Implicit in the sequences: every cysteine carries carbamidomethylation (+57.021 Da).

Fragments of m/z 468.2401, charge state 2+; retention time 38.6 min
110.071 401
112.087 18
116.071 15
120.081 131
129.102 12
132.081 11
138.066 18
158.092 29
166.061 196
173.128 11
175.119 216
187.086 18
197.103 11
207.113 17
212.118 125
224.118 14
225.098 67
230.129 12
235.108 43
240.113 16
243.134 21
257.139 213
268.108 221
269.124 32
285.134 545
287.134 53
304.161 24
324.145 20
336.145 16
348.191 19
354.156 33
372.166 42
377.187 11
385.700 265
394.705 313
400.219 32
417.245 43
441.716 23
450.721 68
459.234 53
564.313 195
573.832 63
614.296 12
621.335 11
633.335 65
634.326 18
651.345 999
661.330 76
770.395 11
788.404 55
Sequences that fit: {"FHSFIER": "confident, 99%"}
Modified residues: none | Formula: C44H62N12O11 | Theoretical neutral mass: 934.4661 Da | Error: -0.5 ppm | Explained intensity: 79% | Cleavages seen: 6 of 6 | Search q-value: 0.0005 | From protein: Inter-alpha-trypsin inhibitor heavy chain H4 (ITIH4, Q3T052)
Peak identities:
immonium H	110.071
immonium R-17	112.087
immonium F	120.081
y1-17	158.092
y1	175.119
HS-28 internal	197.103
SF-28 internal	207.113
HS internal	225.098
SF internal	235.108
IE internal	243.134
a2	257.139
b2	285.134
y2-17	287.134
y2	304.161
SFI internal	348.191
b3-18	354.156
b3	372.166
y6-18^2	385.700
y6^2	394.705
y3-17	400.219
y3	417.245
p-18^2	459.234
y4	564.313
y5-18	633.335
y5	651.345
y6-18	770.395
y6	788.404

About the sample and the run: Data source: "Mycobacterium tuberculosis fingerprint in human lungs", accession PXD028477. Organisms in this study: Homo sapiens and Mycobacterium tuberculosis H37Rv. The sample: material: exhaled breath condensate; extract: total protein, trypsin digest. Protease for the digest: trypsin. Spectra were acquired on Q Exactive HF-X.